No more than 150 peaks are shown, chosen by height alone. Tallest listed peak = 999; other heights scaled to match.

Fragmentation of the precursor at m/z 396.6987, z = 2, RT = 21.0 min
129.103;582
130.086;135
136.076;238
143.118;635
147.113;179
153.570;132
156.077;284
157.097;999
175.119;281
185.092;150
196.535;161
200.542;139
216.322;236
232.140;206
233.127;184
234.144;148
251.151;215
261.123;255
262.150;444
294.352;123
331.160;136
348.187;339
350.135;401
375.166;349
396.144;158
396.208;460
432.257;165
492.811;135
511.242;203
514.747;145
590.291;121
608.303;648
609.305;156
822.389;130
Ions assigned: 129.103 is y1-H2O; 130.086 is y1-NH3; 136.076 is imm. Y; 147.113 is y1; 157.097 is a2; 185.092 is b2; 234.144 is y2; 331.160 is y3-NH3; 348.187 is y3; 375.166 is internal PYN; 590.291 is y5-H2O; 608.303 is y5; 609.305 is y5 isotope
Plausible peptides: {"SPPYNSK": "99%"}
Backbone bonds with an ion: 4 of 6 | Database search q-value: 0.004 | Measured neutral mass: 791.383 Da | Order not fixed by the main ion series: S1-P2, P3-Y4

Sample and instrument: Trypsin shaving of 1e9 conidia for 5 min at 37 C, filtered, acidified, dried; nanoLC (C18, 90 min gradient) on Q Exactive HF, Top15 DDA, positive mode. Experimental condition: material: conidial surface peptides (trypsin shaving); medium: potato dextrose agar. The enzyme used for digestion was trypsin. MS used: Q Exactive HF.